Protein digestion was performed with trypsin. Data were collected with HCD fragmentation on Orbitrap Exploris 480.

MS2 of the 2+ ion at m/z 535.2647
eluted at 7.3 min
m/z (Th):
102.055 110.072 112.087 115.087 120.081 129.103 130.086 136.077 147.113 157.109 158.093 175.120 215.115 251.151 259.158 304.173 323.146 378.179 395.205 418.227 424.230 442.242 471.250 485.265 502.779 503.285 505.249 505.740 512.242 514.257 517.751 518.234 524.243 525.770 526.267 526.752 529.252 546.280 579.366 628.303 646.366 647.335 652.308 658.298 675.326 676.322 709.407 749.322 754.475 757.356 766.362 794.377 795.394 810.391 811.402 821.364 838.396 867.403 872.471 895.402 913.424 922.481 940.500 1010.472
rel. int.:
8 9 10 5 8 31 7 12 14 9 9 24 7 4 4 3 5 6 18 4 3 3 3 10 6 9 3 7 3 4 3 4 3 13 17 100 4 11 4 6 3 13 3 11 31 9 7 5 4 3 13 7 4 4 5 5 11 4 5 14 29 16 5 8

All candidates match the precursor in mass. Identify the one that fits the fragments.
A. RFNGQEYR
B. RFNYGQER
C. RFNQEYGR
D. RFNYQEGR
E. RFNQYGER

Choose C, RFNQEYGR. b and y ions matched: 7 for A, 7 for B, 12 for C, 8 for D and 9 for E.

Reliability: firm, 99%
Assignments: precursor-NH3^2+ 526.752 | b_5 675.326 | y_7 913.424 | y_1 175.120 | y_3 395.205 | precursor-H2O^2+ 526.267 | b_7 895.402 | y_6 766.362 | imm Y 136.077 | b_6 838.396 | b_5-NH3 658.298 | b_4 546.280 | imm R-NH3 112.087 | y_1-NH3 158.093 | y_1-H2O 157.109 | imm F 120.081 | imm E 102.055 | y_2-NH3 215.115 | y_3-NH3 378.179 | b_6-NH3 821.364 | y_6-NH3 749.322 | b_4-NH3 529.252 | a_6 810.391 | b_3 418.227 | y_4 524.243 | y_5 652.308 | b_2 304.173